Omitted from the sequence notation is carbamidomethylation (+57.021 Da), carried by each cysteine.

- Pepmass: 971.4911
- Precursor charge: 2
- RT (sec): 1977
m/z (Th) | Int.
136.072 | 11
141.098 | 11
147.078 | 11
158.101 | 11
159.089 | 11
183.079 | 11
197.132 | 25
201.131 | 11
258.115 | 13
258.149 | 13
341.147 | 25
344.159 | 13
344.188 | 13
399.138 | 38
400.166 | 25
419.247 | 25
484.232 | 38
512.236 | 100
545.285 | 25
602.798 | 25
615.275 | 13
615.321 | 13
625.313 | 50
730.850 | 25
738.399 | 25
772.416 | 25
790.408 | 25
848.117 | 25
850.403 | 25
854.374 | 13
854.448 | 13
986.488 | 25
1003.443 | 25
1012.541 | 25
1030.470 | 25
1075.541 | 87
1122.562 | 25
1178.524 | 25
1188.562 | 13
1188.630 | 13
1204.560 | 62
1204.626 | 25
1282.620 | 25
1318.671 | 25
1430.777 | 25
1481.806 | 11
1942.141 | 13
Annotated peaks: y2-NH3 = 258.15, b5 = 512.24, y10++ = 602.80, b6 = 625.31, b7 = 738.40, y13++ = 772.42, y6 = 790.41, b8-NH3 = 850.40, y9 = 1075.54, y10 = 1204.56, y12 = 1430.78
Hits:
1) [Gln->pyro-Glu]-QTADLLLEGLDEETRQK	good
Modified residues: cyclisation to pyroglutamate on the N-terminus
Formula: C82H136N22O32
Theoretical neutral mass: 1940.9691 Da
Mass error: -0.7 ppm
Share of listed intensity explained: 40%
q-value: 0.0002
Observed mass: 1940.968 Da
Residues whose order the peaks leave open: Q1-D4, G9-D11, E12-K17

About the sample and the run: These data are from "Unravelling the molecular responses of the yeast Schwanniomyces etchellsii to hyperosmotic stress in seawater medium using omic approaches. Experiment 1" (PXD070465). Recorded for this sample: organism: Schwanniomyces etchellsii; strain: CECT 11406; material: yeast cells. Digestion of the proteins employed trypsin. Acquisition instrument: TripleTOF 6600+.